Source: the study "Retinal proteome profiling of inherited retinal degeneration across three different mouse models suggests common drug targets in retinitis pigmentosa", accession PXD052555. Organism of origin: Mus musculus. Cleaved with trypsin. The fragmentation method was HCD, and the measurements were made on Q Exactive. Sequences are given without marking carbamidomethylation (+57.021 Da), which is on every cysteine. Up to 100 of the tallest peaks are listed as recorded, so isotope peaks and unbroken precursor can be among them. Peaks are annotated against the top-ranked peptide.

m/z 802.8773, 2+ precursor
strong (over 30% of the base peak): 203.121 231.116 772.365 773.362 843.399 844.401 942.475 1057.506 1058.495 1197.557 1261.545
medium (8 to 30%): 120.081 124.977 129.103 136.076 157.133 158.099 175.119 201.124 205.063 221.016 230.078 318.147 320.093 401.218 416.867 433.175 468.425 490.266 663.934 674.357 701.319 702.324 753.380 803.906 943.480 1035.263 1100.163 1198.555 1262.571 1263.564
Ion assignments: 175.119 y1+ +R, 701.319 y5+, 772.365 y6+ +A, 843.399 y7+ +A, 942.475 y8+ +V, 1057.506 y9+ +D, 1261.545 y11+ +GM(ox), 231.116 b2+ +MV, 401.218 b4+ +IG, 1197.557 y11-CH4SO+, 203.121 a2+, 205.063 int GM(ox), 318.147 int IGM(ox), 320.093 int GM(ox)D, 433.175 int IGM(ox)D, 120.081 immonium F, 136.076 immonium Y, 773.362 y6+ M+1, 844.401 y7+ M+1, 943.480 y8+ M+1, 1198.555 y11-CH4SO+ M+1
Leading candidate: MVIGM(ox)DVAASEFYR
Confidence in the match: very high, 99%
Competing matches: none found
Molecular formula: C70H109N17O22S2
Theoretical neutral mass: 1603.7375 Da
Precursor mass error: +1.6 ppm
Bond coverage: 9 of 13
From protein: Gamma-enolase (Eno2, P17183)
Protein positions: 240-253
Measured neutral mass: 1603.740 Da